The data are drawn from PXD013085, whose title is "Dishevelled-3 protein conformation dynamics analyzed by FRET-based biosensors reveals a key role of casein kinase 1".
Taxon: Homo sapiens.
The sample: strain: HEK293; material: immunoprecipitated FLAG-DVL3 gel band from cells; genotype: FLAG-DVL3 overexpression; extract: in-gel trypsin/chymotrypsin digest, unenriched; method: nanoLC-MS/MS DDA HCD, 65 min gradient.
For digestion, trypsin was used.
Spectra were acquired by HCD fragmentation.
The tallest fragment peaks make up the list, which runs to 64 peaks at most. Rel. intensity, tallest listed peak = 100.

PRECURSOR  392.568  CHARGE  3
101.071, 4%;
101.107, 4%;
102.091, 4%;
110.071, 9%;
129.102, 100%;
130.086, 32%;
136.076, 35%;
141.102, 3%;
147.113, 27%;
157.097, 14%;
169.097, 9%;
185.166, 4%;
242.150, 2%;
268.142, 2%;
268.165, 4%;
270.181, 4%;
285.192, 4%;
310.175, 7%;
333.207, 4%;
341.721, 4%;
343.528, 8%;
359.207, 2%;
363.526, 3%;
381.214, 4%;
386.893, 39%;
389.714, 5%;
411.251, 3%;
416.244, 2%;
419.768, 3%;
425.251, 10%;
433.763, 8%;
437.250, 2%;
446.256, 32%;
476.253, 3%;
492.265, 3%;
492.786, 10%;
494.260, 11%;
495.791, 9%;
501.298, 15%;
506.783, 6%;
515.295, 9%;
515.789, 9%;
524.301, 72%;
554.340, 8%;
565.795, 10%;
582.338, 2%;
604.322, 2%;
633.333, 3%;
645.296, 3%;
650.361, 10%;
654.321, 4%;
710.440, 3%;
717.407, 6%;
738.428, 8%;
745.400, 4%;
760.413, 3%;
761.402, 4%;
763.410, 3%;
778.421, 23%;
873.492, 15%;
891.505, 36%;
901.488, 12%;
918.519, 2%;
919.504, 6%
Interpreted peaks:
y1-H2O	129.102
y9++	524.301
prec-NH3+++	386.893
y7	891.505
immonium Y	136.076
y7++	446.256
y1-NH3	130.086
y1	147.113
y6	778.421
y7-H2O	873.492
internal GV	157.097
y4	494.260
b8-NH3++	425.251
y5	650.361
b9++	515.295
y9-NH3++	515.789
b2-NH3	169.097
y8++	495.791
b8++	433.763
y2	310.175
b9-NH3++	506.783
y6++	389.714
b3-NH3	268.165
internal GVL	270.181
b3	285.192
a1	101.107
b6-NH3++	333.207
b6++	341.721
immonium Q	101.071
y4-H2O	476.253
y6-H2O	760.413
y5-NH3	633.333
internal LQ	242.150
y7-H2O++	437.250
Proposed peptide: KGVLQRPSYK (prob. 0.99)
Mods: none; Elemental formula: C53H90N16O14; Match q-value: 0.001; Protein match: Segment polarity protein dishevelled homolog DVL-3 (DVL3, Q92997); Protein positions: 34-43; Measured neutral mass: 1174.682 Da